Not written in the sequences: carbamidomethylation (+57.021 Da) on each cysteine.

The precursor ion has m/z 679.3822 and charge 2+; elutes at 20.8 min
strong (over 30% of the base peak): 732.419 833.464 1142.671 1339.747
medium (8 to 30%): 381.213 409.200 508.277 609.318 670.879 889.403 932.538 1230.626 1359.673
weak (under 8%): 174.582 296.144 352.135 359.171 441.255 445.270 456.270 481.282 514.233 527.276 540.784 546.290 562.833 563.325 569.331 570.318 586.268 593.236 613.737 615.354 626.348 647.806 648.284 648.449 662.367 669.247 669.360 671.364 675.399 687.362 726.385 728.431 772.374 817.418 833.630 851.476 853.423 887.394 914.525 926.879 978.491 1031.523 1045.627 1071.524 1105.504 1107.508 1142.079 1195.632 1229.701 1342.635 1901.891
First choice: QSPIVTGTSVVAAK [99%]
Theoretical neutral mass: 1356.7613 Da
Precursor mass error: -8.4 ppm
Intensity explained: 54%
Backbone bonds with an ion: 7 of 13
From protein: Proteasome subunit beta (PDIGIT_LOCUS14955, A0A9W4UTG5)
Residues: 34-47
Observed mass: 1356.750 Da
Cleavage: one end was not made by the enzyme
Labelled peaks: 833.464 y9, 1142.671 y12, 732.419 y8, 932.538 y10, 609.318 b6-NH3, 508.277 b5-NH3, 615.354 y13++, 1045.627 y11, 675.399 y7, 914.525 y10-H2O, 563.325 y12-NH3++, 1229.701 y13, 626.348 b6, 562.833 y12-H2O++

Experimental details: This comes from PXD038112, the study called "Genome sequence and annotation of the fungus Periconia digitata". This sample is of Periconia digitata origin. Enzymatic digestion was performed using trypsin. For these measurements the instrument was timsTOF Pro.